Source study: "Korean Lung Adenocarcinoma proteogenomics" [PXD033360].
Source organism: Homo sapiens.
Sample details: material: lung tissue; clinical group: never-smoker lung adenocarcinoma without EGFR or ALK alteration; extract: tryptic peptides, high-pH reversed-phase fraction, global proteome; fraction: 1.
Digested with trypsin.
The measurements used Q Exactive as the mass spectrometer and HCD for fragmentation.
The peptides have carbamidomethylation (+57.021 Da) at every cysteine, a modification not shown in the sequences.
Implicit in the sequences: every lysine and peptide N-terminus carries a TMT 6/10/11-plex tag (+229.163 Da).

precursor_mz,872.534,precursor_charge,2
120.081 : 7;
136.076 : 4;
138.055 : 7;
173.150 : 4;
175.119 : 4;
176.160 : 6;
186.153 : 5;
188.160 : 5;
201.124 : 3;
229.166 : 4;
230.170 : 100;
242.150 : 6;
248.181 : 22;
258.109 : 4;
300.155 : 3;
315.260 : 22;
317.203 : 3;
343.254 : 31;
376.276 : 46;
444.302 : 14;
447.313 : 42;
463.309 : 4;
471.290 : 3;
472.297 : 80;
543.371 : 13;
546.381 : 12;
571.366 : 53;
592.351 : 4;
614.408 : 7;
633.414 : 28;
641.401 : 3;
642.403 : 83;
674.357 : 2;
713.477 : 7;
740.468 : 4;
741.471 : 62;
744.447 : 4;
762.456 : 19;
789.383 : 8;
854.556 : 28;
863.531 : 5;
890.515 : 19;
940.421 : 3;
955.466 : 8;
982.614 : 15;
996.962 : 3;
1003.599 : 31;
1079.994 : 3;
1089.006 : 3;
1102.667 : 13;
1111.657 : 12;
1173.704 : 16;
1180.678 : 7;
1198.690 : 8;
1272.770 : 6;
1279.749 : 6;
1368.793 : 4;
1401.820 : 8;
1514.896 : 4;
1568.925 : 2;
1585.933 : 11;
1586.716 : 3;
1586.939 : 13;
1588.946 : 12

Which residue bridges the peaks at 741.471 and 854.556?
That is a gap of 113.085, so it matches leucine or isoleucine (L/I) (residue mass 113.084).

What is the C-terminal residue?
K = lysine.

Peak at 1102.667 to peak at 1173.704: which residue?
The separation is 71.037, consistent with alanine (A) at residue mass 71.037.

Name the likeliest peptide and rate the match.
1. LEVAVLQESVAK | 0.99

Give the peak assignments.
tag ion (230.170), int(LQ) (242.150), int(QE) (258.109), int(EVA) (300.155), a1 (315.260), b1 (343.254), y1 (376.276), a2 (444.302), y2 (447.313), b2 (472.297), a3 (543.371), y3 (546.381), b3 (571.366), a4 (614.408), y4 (633.414), b4 (642.403), a5 (713.477), b5 (741.471), y5-18 (744.447), y5 (762.456), b6 (854.556), precursor-18^2 (863.531), y6 (890.515), b7 (982.614), y7 (1003.599), y8 (1102.667), b8 (1111.657), y9 (1173.704), b9-18 (1180.678), b9 (1198.690), y10 (1272.770), b10-18 (1279.749), b11 (1368.793), y11 (1401.820)

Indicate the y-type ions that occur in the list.
y1, y2, y3, y4, y5, y6, y7, y8, y9, y10 and y11.

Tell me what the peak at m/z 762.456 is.
Identity of m/z 762.456: y5 - the last 5 residues (ESVAK), charge 1+.